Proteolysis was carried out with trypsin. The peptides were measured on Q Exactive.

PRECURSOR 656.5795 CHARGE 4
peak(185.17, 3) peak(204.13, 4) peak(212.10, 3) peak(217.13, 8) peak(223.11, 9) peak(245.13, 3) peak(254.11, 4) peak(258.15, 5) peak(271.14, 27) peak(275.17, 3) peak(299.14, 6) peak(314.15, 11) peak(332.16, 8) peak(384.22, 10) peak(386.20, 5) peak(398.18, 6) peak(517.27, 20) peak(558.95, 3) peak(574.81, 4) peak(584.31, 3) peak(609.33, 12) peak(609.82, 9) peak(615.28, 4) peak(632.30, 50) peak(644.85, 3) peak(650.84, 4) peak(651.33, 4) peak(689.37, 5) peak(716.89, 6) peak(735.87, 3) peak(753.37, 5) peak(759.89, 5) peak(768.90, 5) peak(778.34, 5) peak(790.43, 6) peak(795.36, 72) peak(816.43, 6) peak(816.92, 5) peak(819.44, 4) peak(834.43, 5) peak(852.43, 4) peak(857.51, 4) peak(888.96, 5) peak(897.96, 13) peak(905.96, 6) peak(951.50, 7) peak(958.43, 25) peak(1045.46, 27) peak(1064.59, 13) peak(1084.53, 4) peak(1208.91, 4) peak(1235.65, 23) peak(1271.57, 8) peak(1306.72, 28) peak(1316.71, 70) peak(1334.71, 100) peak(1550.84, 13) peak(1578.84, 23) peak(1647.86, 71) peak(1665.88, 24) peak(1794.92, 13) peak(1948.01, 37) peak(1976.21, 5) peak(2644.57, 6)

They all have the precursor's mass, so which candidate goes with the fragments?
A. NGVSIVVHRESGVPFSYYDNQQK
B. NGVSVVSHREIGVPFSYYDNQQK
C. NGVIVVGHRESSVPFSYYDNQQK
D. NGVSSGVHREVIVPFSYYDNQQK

C (NGVIVVGHRESSVPFSYYDNQQK).

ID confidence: 0.98
Labelled peaks: 217.13 (internal PF-CO), 245.13 (internal PF), 254.11 (b3-NH3+), 258.15 (y2-NH3+), 271.14 (b3+), 275.17 (y2+), 314.15 (internal PFS-H2O), 332.16 (internal PFS), 384.22 (b4+), 386.20 (y3-NH3+), 398.18 (y6++), 517.27 (y4+), 574.81 (b11++), 609.33 (b12-H2O++), 609.82 (b12-NH3++), 615.28 (y5-NH3+), 632.30 (y5+), 778.34 (y6-NH3+), 795.36 (y6+), 905.96 (b17-H2O++), 958.43 (y7+), 1045.46 (y8+), 1235.65 (b12+), 1271.57 (y10-H2O+), 1306.72 (a13+), 1316.71 (b13-H2O+), 1334.71 (b13+), 1550.84 (a15+), 1578.84 (b15+), 1647.86 (b16-H2O+), 1665.88 (b16+)